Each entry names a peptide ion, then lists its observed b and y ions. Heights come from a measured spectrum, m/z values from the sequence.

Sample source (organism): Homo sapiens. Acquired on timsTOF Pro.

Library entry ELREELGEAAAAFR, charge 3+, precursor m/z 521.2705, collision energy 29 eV
393.224	47	y3+
464.262	49	y4+
478.738	75	b8++
528.278	51	b4+
535.299	32	y5+
606.336	40	y6+
657.320	100	b5+
660.339	39	y12++
735.378	54	y7+
770.404	22	b6+
792.400	31	y8+
827.426	59	b7+
956.468	30	b8+
1098.543	17	b10+

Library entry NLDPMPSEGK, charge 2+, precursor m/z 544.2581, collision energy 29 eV
343.161	100	b3+
517.262	86	y5+
648.302	65	y6+
745.355	82	y7+
860.382	56	y8+

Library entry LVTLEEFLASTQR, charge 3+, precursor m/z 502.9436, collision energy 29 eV
303.178	44	y2+
338.193	96	y6++
404.225	38	y3+
427.292	39	b4+
491.257	100	y4+
556.334	59	b5+
562.294	56	y5+
675.378	38	y6+
685.377	37	b6+
822.447	54	y7+
832.445	35	b7+
951.489	28	y8+
1080.532	44	y9+

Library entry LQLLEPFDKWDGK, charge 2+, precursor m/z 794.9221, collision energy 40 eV
242.150	43	b2+
319.161	38	y3+
355.234	59	b3+
468.318	42	b4+
505.241	22	y4+
597.361	22	b5+
633.336	32	y5+
748.362	16	y6+
895.431	12	y7+
956.509	18	b8+
992.484	100	y8+
1084.604	20	b9+
1121.526	11	y9+
1234.610	21	y10+
1347.694	23	y11+
1385.710	9	b11+
1442.731	16	b12+

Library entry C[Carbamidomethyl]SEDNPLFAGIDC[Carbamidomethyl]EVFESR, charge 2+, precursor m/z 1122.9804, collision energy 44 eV
492.139	73	b4+
538.262	49	y4+
606.182	37	b5+
816.319	43	b7+
963.388	49	b8+
1034.425	97	b9+
1041.431	100	y8+
1204.530	43	b11+
1211.536	39	y10+
1282.573	7	y11+